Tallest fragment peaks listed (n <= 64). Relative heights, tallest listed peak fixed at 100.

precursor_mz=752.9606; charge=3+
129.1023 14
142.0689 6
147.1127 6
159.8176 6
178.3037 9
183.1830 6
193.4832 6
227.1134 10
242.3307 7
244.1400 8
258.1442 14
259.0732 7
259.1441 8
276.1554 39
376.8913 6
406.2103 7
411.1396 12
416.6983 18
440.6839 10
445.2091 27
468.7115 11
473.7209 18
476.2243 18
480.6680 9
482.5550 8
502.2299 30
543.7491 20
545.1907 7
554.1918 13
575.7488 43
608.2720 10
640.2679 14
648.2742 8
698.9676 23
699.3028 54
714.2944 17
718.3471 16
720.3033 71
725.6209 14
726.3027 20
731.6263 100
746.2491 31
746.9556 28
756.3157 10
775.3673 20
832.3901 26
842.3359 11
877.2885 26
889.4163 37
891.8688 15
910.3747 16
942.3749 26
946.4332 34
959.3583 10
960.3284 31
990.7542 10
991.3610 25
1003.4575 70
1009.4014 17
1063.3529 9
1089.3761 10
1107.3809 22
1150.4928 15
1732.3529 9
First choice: SRS(ph)YGDMTEM(ox)GGGGGGGGRDEK
Estimated confidence: 98%
Modifications: phosphorylation on S3 and oxidation on M10 | Chemical formula: C83H134N29O39PS2 | Error: +1.2 ppm | Matched intensity: 77% | Bond coverage: 15 of 21 | Source protein: Putative clathrin assembly protein At2g25430 (At2g25430, Q8LF20) | Organism: Arabidopsis thaliana
Labelled peaks:
129.10	y1-H2O
147.11	y1
227.11	b2-NH3
244.14	b2
258.14	y2-H2O
276.16	y2
411.14	b3
416.70	y9^2
440.68	b8-H3PO4^2
445.21	y10^2
473.72	y11^2
476.22	b4-H3PO4
480.67	b8-H2O^2
502.23	y12^2
543.75	y13-CH4SO^2
545.19	b9-H2O^2
554.19	b9^2
575.75	y13^2
608.27	y14-CH4SO^2
640.27	y14^2
648.27	b6-H3PO4
718.35	y7
720.30	precursor-H3PO4^3
731.63	precursor-CH4SO^3
746.25	b6
746.96	precursor-H2O^3
756.32	y16^2
775.37	y8
832.39	y9
842.34	y18^2
877.29	b7
889.42	y10
942.37	b20-H3PO4^2
946.43	y11
960.33	b8-H2O
991.36	b20^2
1003.46	y12
1009.40	b9-H3PO4
1089.38	b9-H2O
1107.38	b9
1150.49	y13

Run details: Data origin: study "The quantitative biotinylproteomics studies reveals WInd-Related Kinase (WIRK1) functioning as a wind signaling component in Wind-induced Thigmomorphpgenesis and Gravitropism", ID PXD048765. The sample material stems from Arabidopsis thaliana. The sample: material: aerial parts; treatment: wind 4 m/s for 5 min; genotype: MKK1-TurboID transgenic. Instrument = Orbitrap Fusion Lumos.